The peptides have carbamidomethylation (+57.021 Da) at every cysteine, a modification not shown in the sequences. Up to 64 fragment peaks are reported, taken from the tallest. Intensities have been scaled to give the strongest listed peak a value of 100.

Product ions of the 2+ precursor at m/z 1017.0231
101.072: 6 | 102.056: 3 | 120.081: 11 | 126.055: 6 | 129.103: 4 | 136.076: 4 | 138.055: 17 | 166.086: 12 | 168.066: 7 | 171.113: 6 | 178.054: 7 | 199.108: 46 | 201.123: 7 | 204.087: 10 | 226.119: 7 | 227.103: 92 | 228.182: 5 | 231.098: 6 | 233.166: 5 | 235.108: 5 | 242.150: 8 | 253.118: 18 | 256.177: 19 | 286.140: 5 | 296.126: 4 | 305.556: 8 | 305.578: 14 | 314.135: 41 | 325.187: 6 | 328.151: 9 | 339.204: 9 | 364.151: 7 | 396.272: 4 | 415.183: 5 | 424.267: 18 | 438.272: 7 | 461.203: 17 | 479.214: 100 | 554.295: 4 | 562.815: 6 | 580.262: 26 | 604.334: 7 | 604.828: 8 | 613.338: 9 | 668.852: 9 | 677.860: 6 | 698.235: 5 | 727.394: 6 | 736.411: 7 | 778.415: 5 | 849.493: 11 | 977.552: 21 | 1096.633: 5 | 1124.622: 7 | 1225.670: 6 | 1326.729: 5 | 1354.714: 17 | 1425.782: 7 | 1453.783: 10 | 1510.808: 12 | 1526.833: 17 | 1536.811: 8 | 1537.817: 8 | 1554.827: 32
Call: RVPAPTNLQFTEVTPESF - confident
PTMs: none
Formula: C92H141N23O29
Calculated monoisotopic mass: 2032.0266 Da
Matched intensity: 83%
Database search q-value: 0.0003
Source protein: Collagen alpha-1(XII) chain (Col12a1, Q60847)
Protein positions: 1654-1671
Protein's organism: Mus musculus
Neutral mass: 2032.032 Da
Specificity: one end was not made by the enzyme
Annotation:
  479.214 y4
  227.103 PE internal
  199.108 PT internal
  314.135 PES internal
  1554.827 b14
  580.262 y5
  977.552 b9
  256.177 b2
  424.267 b4
  253.118 y2
  1354.714 b12
  461.203 y4-18
  1526.833 a14
  166.086 y1
  120.081 F immonium
  849.493 b8
  1453.783 b13
  328.151 TPE internal
  613.338 b11^2
  668.852 b12-18^2
  1537.817 b14-18 iso1
  604.828 b11-17^2
  1536.811 b14-18
  242.150 LQ internal
  201.123 VT internal
  604.334 b11-18^2
  1124.622 b10
  364.151 y3-18
  736.411 b7
  1425.782 a13
  562.815 b10^2
  1225.670 b11
  171.113 PT-28 internal
  101.072 Q immonium
  677.860 b12^2
  727.394 b13^2
  231.098 TE internal
  228.182 a2
  415.183 TPES internal
  235.108 y2-18
  1096.633 a10
  396.272 a4
  296.126 PES-18 internal
  554.295 PTNLQ internal
  102.056 E immonium

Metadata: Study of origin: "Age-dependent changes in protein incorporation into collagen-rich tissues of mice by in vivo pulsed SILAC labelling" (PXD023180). The sample under study is from Mus musculus. Sample conditions: treatment: pulsed SILAC heavy lysine diet. Cleaved with trypsin. Fragmentation method: HCD.